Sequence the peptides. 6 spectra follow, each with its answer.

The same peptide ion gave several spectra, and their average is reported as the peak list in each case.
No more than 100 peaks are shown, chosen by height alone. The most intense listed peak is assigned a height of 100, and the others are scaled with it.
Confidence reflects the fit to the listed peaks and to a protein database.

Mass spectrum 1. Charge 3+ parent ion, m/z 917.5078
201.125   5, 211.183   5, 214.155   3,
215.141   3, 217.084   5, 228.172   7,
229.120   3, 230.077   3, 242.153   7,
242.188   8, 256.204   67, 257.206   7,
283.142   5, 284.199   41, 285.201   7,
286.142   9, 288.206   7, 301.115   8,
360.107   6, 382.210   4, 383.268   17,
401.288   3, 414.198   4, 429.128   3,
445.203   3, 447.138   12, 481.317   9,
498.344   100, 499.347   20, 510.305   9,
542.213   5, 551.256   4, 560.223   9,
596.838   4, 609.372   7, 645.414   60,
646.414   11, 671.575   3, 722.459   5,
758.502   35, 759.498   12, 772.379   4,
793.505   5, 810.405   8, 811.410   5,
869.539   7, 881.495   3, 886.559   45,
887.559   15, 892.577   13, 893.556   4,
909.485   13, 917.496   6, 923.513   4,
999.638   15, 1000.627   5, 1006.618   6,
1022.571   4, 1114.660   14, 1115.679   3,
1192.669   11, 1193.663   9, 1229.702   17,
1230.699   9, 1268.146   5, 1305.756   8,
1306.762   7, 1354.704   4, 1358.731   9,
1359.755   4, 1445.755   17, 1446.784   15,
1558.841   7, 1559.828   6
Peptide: [+57.0215]-LIVKPNAVNGELSEDDIQLFPLLR, near certain
Taxon: Escherichia coli
Interpreted peaks: 201.13 internal LS, 214.16 internal IQ-CO, 217.08 internal SE, 228.17 internal VK, 229.12 internal DI, 242.15 internal IQ, 256.20 a2, 257.21 a2 M+1, 283.14 internal PNA, 284.20 b2, 285.20 b2 M+1, 288.21 y2, 301.12 internal NGE, 360.11 internal EDD, 382.21 internal PNAV, 383.27 b3, 401.29 y3, 414.20 internal NGEL, 447.14 internal SEDD, 481.32 y4-NH3, 498.34 y4, 499.35 y4 M+1, 596.84 b11++, 645.41 y5, 646.41 y5 M+1, 722.46 b6, 758.50 y6, 759.50 y6 M+1, 793.51 b7, 810.41 b15-NH3++, 869.54 y7-NH3, 886.56 y7, 887.56 y7 M+1, 892.58 b8, 999.64 y8, 1000.63 y8 M+1, 1006.62 b9, 1114.66 y9, 1115.68 y9 M+1, 1192.67 b11, 1193.66 b11 M+1, 1229.70 y10, 1230.70 y10 M+1, 1305.76 b12, 1306.76 b12 M+1, 1358.73 y11, 1359.76 y11 M+1, 1445.76 y12, 1558.84 y13, 1559.83 y13 M+1

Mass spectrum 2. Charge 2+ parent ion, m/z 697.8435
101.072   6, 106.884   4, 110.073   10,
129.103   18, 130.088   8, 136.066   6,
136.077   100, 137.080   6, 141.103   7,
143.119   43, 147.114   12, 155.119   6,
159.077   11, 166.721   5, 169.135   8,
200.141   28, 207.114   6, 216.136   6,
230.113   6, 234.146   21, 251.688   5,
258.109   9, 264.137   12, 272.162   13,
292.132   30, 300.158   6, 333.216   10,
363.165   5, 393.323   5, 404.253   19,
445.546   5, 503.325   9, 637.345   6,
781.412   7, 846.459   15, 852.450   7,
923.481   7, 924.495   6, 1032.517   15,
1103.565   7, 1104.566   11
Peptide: AGYAE[+57.0215]DEVVAVSK, very likely
Taxon: Escherichia coli
Interpreted peaks: 101.07 a2, 129.10 y1-H2O, 130.09 y1-NH3, 136.08 immonium Y, 137.08 immonium Y M+1, 147.11 y1, 216.14 y2-H2O, 230.11 internal AE[+57.0215]-CO, 234.15 y2, 258.11 internal AE[+57.0215], 264.14 a3, 292.13 b3, 333.22 y3, 363.17 b4, 404.25 y4, 503.33 y5, 846.46 y8, 1032.52 y9, 1103.57 y10

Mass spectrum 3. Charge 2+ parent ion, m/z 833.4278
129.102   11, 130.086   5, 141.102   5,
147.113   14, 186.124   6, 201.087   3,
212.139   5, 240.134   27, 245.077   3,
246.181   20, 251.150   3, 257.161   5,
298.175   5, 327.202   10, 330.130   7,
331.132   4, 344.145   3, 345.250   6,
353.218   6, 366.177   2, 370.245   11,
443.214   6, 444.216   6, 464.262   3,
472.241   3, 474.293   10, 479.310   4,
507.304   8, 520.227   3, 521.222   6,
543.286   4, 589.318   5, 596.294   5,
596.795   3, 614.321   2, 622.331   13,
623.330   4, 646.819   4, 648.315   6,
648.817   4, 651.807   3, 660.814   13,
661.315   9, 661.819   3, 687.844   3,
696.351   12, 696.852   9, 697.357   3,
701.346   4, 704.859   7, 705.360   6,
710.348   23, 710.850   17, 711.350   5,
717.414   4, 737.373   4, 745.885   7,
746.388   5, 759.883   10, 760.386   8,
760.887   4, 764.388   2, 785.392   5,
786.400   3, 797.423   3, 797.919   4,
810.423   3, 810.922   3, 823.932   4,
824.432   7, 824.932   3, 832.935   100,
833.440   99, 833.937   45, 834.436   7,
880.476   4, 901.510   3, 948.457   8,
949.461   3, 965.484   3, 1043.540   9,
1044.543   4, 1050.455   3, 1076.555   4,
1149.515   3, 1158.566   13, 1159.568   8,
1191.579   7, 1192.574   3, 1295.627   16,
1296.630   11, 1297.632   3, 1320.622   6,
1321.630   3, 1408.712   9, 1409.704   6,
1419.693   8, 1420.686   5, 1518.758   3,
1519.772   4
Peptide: [+58.0055]-AKLHDYYKDEVVK, near certain
Taxon: Escherichia coli
Interpreted peaks: 129.10 y1-H2O, 130.09 y1-NH3, 147.11 y1, 240.13 b2-H2O, 246.18 y2, 344.15 internal DEV, 345.25 y3, 353.22 b3-H2O, 366.18 internal LHD, 443.21 internal DEVV, 472.24 internal KDEV, 474.29 y4, 589.32 y5, 648.32 y10++, 648.82 y10++ M+1, 696.35 y11-NH3++, 696.85 y11-NH3++ M+1, 697.36 y11-NH3++ M+2, 704.86 y11++, 705.36 y11++ M+1, 717.41 y6, 880.48 y7, 1043.54 y8, 1044.54 y8 M+1, 1158.57 y9, 1159.57 y9 M+1, 1295.63 y10, 1296.63 y10 M+1, 1297.63 y10 M+2, 1408.71 y11, 1409.70 y11 M+1

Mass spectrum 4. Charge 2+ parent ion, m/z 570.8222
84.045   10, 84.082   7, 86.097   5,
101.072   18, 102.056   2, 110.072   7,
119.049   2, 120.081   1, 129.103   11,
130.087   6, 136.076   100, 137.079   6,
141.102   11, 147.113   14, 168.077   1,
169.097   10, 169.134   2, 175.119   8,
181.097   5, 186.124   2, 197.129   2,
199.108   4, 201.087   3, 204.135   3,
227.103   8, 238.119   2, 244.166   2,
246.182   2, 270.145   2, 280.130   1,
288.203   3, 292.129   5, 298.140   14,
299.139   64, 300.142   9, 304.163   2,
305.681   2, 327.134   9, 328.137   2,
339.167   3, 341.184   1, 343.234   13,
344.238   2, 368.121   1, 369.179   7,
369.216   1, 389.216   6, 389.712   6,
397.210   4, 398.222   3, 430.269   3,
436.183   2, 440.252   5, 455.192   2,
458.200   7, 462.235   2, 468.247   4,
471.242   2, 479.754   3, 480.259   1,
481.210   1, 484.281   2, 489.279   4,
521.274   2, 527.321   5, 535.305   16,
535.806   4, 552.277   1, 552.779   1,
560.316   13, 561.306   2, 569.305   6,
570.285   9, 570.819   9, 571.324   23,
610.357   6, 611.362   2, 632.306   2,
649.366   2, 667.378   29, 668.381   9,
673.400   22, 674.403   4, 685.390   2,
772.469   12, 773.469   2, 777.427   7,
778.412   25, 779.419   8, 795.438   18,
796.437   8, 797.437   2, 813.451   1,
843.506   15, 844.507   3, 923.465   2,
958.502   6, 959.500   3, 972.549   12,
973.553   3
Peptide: APEAVIAK[+57.0215]ER, very likely; or APEAVIAKE[+57.0215]R, long shot
The site of the modification is ambiguous.
Taxon: Escherichia coli
Interpreted peaks, taking the likeliest candidate: 84.05 immonium E-H2O, 86.10 immonium L/I, 102.06 immonium E, 141.10 a2, 169.10 b2, 175.12 y1, 270.15 a3, 280.13 b3-H2O, 298.14 b3, 304.16 y2, 341.18 a4, 369.18 b4, 397.21 internal PEAV, 440.25 a5, 468.25 b5, 489.28 y3, 535.31 y9++, 535.81 y9++ M+1, 560.32 y4, 570.82 p++, 673.40 y5, 674.40 y5 M+1, 772.47 y6, 773.47 y6 M+1, 843.51 y7, 844.51 y7 M+1, 972.55 y8, 973.55 y8 M+1

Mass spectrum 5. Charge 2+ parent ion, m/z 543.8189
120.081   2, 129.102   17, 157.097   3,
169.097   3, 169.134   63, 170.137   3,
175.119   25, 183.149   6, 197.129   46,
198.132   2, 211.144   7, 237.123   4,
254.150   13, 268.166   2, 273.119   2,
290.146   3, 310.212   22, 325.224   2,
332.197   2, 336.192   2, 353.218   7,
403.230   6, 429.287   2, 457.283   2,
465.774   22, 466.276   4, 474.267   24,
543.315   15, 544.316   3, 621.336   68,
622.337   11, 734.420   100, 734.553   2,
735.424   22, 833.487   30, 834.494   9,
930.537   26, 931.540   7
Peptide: [+43.0058]-LPVLFAIDR, near certain
Taxon: Escherichia coli
Interpreted peaks: 120.08 immonium F, 129.10 a1, 157.10 b1, 169.13 internal PV-CO, 170.14 internal PV-CO M+1, 175.12 y1, 197.13 internal PV, 198.13 internal PV M+1, 254.15 b2, 273.12 y2-NH3, 290.15 y2, 310.21 internal PVL, 325.22 a3, 332.20 internal LFA, 353.22 b3, 403.23 y3, 457.28 internal PVLF, 465.77 y8++, 466.28 y8++ M+1, 474.27 y4, 621.34 y5, 622.34 y5 M+1, 734.42 y6, 735.42 y6 M+1, 833.49 y7, 834.49 y7 M+1, 930.54 y8, 931.54 y8 M+1

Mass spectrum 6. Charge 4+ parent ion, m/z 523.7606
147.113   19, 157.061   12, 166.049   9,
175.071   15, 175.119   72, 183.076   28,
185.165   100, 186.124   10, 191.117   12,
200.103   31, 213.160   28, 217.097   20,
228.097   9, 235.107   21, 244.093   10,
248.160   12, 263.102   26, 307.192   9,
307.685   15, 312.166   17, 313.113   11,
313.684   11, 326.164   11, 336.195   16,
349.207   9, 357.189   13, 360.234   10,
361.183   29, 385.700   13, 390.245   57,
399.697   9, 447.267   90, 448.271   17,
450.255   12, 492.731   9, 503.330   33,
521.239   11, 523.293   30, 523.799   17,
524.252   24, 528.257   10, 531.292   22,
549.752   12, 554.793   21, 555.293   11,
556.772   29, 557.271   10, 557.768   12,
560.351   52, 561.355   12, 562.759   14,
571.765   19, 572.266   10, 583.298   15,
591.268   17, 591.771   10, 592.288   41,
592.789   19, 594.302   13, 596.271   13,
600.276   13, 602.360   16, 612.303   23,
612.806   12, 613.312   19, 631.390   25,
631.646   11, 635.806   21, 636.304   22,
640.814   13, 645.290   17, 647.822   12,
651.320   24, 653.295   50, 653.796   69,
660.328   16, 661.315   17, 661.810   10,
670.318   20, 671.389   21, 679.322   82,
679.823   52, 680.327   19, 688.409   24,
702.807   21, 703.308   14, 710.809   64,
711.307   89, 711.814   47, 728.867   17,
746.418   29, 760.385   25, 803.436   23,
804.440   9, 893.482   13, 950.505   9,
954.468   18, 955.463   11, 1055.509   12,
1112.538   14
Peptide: AQK[+58.0055]EHFANGGTFDQISKR, near certain
Taxon: Escherichia coli
Interpreted peaks: 175.12 y1, 183.08 b2-NH3, 200.10 b2, 307.19 y5-H2O++, 307.69 y5-NH3++, 390.25 y3, 492.73 b8++, 503.33 y4, 521.24 b9++, 549.75 b10++, 554.79 y10++, 555.29 y10++ M+1, 591.27 b11-H2O++, 591.77 b11-H2O++ M+1, 600.28 b11++, 631.39 y5, 631.65 y16+++, 746.42 y6, 893.48 y7

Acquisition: The sample is from Escherichia coli. MS2 fragmentation method: HCD.